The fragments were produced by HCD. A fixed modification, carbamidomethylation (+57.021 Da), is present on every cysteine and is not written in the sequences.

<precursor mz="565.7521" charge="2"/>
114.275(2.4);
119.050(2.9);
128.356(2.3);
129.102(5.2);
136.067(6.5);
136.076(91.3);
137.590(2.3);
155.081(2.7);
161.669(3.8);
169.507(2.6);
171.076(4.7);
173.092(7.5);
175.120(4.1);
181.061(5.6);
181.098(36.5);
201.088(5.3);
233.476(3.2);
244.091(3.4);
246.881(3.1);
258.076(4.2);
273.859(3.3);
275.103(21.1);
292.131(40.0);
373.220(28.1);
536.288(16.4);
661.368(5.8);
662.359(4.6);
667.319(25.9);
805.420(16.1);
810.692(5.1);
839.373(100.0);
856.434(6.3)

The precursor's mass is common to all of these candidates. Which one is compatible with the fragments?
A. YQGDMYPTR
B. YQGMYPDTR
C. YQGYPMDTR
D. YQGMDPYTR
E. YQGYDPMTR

Chosen: A (YQGDMYPTR).

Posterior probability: 99%
Identified fragments:
  839.373 y(7)+
  136.076 immonium Y
  292.131 b(2)+
  373.220 y(3)+
  667.319 y(5)+
  275.103 b(2)-NH3+
  536.288 y(4)+
  175.120 y(1)+